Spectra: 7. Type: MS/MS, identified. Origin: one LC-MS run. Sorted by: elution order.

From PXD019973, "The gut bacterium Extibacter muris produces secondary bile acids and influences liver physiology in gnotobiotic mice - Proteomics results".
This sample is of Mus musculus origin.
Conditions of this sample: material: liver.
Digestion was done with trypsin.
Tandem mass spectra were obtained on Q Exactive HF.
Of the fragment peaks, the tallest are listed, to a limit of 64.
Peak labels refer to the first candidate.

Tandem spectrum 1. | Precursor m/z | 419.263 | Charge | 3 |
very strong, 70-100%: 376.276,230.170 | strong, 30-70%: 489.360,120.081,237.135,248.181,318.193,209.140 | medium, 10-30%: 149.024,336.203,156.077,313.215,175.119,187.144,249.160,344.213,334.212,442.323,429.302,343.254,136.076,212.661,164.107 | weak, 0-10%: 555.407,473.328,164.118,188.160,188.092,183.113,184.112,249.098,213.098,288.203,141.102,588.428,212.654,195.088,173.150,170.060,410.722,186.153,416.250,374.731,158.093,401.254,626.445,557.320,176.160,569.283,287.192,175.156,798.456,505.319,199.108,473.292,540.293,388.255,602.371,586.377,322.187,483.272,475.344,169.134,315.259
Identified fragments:
- 376.276: y1 +K(tmt)
- 489.360: y2 +I
- 588.428: y3 +V
- 237.135: b2 +HV
- 336.203: b3 +V
- 483.272: b4 +F
- 540.293: b5 +G
- 318.193: b3-H2O
- 209.140: a2
- 120.081: Imm-F
- 230.170: tag ion
Plausible peptides:
1. HVVFGQVIK(tmt) 0.99
Formula: C57[13C]4H99N14[15N]O13 | Bonds covered: 7 of 8 | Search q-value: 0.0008

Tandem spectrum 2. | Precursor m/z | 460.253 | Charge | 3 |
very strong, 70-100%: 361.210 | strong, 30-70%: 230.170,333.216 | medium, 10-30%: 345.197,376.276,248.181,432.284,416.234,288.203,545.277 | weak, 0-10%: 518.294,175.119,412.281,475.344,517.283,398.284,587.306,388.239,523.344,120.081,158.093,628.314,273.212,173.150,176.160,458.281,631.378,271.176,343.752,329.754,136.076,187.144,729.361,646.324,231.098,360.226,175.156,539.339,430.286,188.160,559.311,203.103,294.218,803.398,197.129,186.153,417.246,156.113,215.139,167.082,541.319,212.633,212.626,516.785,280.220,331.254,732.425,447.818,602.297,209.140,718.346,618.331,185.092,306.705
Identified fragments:
- 175.119: y1 +R
- 288.203: y2 +L
- 417.246: y3 +E
- 518.294: y4 +T
- 631.378: y5 +L
- 732.425: y6 +T
- 517.283: y9^2 +AET
- 345.197: b1 +(tmt)-D
- 416.234: b2 +A
- 545.277: b3 +E
- 646.324: b4 +T
- 158.093: y1-NH3
- 271.176: y2-NH3
- 628.314: b4-H2O
- 729.361: b5-H2O
- 388.239: a2
- 618.331: a4
- 230.170: tag ion
Plausible peptides:
1. (tmt)-DAETTLTELR picked at isotope +1 0.99
Formula: C55[13C]4H101N14[15N]O22 | Bonds covered: 9 of 9 | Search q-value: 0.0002

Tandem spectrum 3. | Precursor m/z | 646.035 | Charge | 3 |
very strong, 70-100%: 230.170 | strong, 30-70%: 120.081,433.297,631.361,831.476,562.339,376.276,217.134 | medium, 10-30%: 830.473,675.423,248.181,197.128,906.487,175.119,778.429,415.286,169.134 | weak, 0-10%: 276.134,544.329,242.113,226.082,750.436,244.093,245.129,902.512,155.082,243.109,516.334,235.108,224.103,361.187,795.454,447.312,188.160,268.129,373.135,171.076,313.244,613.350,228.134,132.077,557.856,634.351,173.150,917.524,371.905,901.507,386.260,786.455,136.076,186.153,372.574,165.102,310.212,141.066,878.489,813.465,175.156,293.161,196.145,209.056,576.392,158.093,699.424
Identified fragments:
- 376.276: y1 +K(tmt)
- 433.297: y2 +G
- 562.339: y3 +E
- 675.423: y4 +L
- 917.524: y6 +NQ
- 415.286: b2 +K(tmt)G
- 516.334: b3 +T
- 631.361: b4 +D
- 778.429: b5 +F
- 906.487: b6 +Q
- 544.329: y3-H2O
- 786.455: y5-NH3
- 613.350: b4-H2O
- 750.436: a5
- 878.489: a6
- 120.081: Imm-F
- 230.170: tag ion
Plausible peptides:
1. K(tmt)GTDFQLNQLEGK(tmt) 0.95
Formula: C80[13C]8H144N20[15N]2O26 | Bonds covered: 10 of 12 | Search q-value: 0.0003

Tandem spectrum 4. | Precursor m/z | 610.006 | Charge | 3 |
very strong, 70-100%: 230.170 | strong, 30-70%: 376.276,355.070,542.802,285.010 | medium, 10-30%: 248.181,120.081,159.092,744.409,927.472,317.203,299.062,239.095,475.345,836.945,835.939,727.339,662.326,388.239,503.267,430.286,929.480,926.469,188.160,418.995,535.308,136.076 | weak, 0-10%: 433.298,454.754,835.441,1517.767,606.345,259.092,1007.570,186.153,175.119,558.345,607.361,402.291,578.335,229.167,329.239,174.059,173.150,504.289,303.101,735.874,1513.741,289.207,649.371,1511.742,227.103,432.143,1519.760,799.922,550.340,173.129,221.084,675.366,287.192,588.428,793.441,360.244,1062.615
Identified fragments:
- 376.276: y1 +K(tmt)
- 550.340: y3 +SS
- 607.361: y4 +G
- 793.441: y5 +W
- 1062.615: y8 +GLV
- 317.203: b1 +(tmt)-S
- 430.286: b2 +I
- 558.345: b3 +Q
- 289.207: a1
- 402.291: a2
- 159.092: Imm-W
- 230.170: tag ion
Plausible peptides:
1. (tmt)-SIQADGLVWGSSK(tmt) and a sodium ion in place of a proton (+21.982 Da), position not fixed by the fragments 0.90

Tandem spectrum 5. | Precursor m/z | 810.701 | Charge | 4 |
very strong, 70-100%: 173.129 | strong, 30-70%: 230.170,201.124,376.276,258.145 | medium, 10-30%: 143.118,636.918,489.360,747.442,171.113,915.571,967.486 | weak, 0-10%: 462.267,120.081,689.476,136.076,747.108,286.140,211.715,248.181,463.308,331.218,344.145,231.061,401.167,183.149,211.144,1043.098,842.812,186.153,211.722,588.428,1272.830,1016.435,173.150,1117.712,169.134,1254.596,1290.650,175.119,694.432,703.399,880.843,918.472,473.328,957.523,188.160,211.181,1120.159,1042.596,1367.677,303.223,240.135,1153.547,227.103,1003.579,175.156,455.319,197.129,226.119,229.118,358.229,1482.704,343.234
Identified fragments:
- 376.276: y1 +K(tmt)
- 489.360: y2 +I
- 588.428: y3 +V
- 689.476: y4 +T
- 915.571: y6 +PE
- 1272.830: y7 +K(tmt)
- 636.918: y7^2
- 694.432: y8^2 +D
- 1120.159: y15^2
- 747.108: y15^3
- 842.812: y18^3 +TGE
- 201.124: b2 +TV
- 258.145: b3 +G
- 240.135: b3-H2O
- 173.129: a2
- 143.118: int. GI-CO
- 171.113: int. GI
- 183.149: int. PL-CO
- 211.144: int. PL
- 227.103: int. EP
- 229.118: int. ID
- 231.061: int. DD
- 286.140: int. GID
- 344.145: int. IDD
- 401.167: int. GIDD
- 455.319: int. K(tmt)P
- 230.170: tag ion
- 747.442: y15^3 isotope
Plausible peptides:
1. TVGIDDLTGEPLIQREDDK(tmt)PETVIK(tmt) 0.90
Formula: C136[13C]8H241N33[15N]2O48 | Bonds covered: 11 of 24 | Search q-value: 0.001

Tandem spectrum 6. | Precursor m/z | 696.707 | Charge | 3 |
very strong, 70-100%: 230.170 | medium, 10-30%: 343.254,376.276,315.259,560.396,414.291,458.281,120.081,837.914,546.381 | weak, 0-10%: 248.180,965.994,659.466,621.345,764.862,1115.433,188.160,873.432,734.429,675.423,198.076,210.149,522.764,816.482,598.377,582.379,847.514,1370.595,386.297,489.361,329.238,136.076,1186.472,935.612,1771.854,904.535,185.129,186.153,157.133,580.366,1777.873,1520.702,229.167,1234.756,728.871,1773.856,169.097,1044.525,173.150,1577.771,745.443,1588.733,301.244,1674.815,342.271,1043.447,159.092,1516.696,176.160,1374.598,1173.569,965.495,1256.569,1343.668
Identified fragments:
- 376.276: y1 +K(tmt)
- 489.361: y2 +L
- 560.396: y3 +A
- 675.423: y4 +D
- 1044.525: y7 +SME(na)
- 522.764: y7^2
- 1173.569: y8 +E
- 1343.668: y10 +AV
- 1577.771: y12 +SF
- 1674.815: y13 +P
- 837.914: y13^2
- 873.432: y14^2 +A
- 343.254: b1 +(tmt)-I
- 414.291: b2 +A
- 598.377: b4 +PS
- 745.443: b5 +F
- 816.482: b6 +A
- 580.366: b4-H2O
- 315.259: a1
- 386.297: a2
- 157.133: int. AL-CO
- 169.097: int. AP
- 185.129: int. AL
- 120.081: Imm-F
- 230.170: tag ion
Plausible peptides:
1. (tmt)-IAPSFAVESMEDALK(tmt) with a sodium ion in place of a proton (+21.982 Da); the site is not settled 0.90

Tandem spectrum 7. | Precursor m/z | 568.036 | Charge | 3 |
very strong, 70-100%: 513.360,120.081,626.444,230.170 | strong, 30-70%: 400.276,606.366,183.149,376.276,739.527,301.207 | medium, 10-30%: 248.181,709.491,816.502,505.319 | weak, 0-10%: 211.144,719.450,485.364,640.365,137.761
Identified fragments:
- 376.276: y1 +K(tmt)
- 505.319: y2 +E
- 606.366: y3 +T
- 719.450: y4 +I
- 816.502: y5 +P
- 301.207: b1 +(tmt)-A
- 400.276: b2 +V
- 513.360: b3 +L
- 626.444: b4 +L
- 739.527: b5 +L
- 485.364: a3
- 183.149: int. PI-CO
- 211.144: int. PI
- 120.081: Imm-F
- 230.170: tag ion
Plausible peptides:
1. (tmt)-AVLLLFPITEK(tmt) 0.99
Formula: C77[13C]8H142N14[15N]2O19 | Bonds covered: 10 of 10 | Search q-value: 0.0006 | Termini: one end was not made by the enzyme